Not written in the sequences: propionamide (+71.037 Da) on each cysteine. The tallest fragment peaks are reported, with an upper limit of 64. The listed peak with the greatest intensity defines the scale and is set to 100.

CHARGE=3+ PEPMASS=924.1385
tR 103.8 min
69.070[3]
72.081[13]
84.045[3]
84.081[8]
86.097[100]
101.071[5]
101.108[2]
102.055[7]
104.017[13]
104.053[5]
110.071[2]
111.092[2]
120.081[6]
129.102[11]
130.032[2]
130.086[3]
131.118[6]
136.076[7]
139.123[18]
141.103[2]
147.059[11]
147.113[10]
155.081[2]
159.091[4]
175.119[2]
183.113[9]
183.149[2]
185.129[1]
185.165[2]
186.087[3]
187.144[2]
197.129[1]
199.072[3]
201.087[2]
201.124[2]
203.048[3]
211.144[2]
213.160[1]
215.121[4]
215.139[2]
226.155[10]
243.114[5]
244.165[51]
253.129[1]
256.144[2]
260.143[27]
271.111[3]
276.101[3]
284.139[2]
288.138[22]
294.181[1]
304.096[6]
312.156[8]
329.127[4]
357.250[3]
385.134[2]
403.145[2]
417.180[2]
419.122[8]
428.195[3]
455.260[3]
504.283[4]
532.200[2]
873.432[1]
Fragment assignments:
| m/z | ion |
|---|---|
| 147.11 | y(1) +K |
| 244.17 | y(2) +P |
| 357.25 | y(3) +I |
| 288.14 | b(2) +IC |
| 417.18 | b(3) +E |
| 129.10 | y(1)-H2O |
| 130.09 | y(1)-NH3 |
| 226.16 | y(2)-H2O |
| 260.14 | a(2) |
| 183.15 | internal PL-CO |
| 185.17 | internal VL-CO |
| 201.09 | internal AE |
| 211.14 | internal PL |
| 213.16 | internal VL |
| 276.10 | internal CE-CO |
| 304.10 | internal CE |
| 403.15 | internal EDSA |
| 419.12 | internal CED |
| 72.08 | immonium V |
| 84.05 | immonium E-H2O |
| 84.08 | immonium K-NH3 |
| 86.10 | immonium L/I |
| 101.11 | immonium K |
| 102.06 | immonium E |
| 104.05 | immonium M |
Matches:
1. ICEDSAEILDSDVLDRPLNIMIPK (prob. 90%)
Monoisotopic mass: 2769.3929 Da; Mass error: +0.3 ppm; Intensity explained: 66%; Taxon: Homo sapiens

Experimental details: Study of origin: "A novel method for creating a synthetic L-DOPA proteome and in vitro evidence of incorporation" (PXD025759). The analysed material came from Homo sapiens. Recorded for this sample: strain: SH-SY5Y; material: cell lysate tryptic digest (pooled, untreated cells); treatment: none (unconverted control digest); dose: none. Cleaved with trypsin. Run on Q Exactive.